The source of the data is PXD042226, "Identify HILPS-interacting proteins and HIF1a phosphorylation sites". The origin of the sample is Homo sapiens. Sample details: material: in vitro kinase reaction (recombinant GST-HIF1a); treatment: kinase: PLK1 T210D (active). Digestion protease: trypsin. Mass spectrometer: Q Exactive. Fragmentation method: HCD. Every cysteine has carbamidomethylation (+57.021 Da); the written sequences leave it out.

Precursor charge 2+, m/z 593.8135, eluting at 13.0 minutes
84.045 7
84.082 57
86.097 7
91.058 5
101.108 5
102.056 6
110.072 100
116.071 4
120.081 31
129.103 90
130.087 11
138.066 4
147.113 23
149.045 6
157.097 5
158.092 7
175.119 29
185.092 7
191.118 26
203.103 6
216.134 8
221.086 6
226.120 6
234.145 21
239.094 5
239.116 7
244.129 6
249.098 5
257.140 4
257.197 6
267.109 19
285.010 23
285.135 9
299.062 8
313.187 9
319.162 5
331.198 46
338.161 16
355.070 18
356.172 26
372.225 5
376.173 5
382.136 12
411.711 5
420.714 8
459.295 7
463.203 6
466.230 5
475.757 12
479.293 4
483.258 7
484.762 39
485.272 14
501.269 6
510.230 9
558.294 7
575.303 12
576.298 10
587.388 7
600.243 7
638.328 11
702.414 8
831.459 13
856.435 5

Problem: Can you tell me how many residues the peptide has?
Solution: 10 amino acid residues.

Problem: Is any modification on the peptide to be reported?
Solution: The answer is no.

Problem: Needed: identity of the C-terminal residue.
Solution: Lysine, written K.

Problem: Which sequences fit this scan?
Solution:
1) AFHEDKKPSK - almost certain

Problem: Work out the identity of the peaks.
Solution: 147.113 is y1 +K | 234.145 is y2 +S | 331.198 is y3 +P | 459.295 is y4 +K | 587.388 is y5 +K | 702.414 is y6 +D | 831.459 is y7 +E | 484.762 is y8(2+) +H | 558.294 is y9(2+) +F | 356.172 is b3 +AFH | 600.243 is b5 +ED | 856.435 is b7 +KK | 129.103 is y1-H2O | 130.087 is y1-NH3 | 216.134 is y2-H2O | 313.187 is y3-H2O | 475.757 is y8-H2O(2+) | 338.161 is b3-H2O | 191.118 is a2 | 157.097 is int(PS-CO) | 185.092 is int(PS) | 239.116 is int(HE-CO) | 244.129 is int(DK) | 249.098 is int(HE-H2O) | 257.140 is int(FH-CO) | 257.197 is int(KK) | 267.109 is int(HE) | 285.135 is int(FH) | 372.225 is int(DKK) | 382.136 is int(HED) | 501.269 is int(EDKK) | 510.230 is int(HEDK) | 84.045 is E-H2O immonium | 84.082 is K-NH3 immonium | 101.108 is K immonium | 102.056 is E immonium | 110.072 is H immonium | 120.081 is F immonium

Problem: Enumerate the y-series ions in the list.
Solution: y1, y2, y3, y4, y5, y6, y7, y8 and y9.

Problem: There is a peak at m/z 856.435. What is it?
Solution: It is b7 at m/z 856.435: the first 7 residues (AFHEDKK), charge 1+.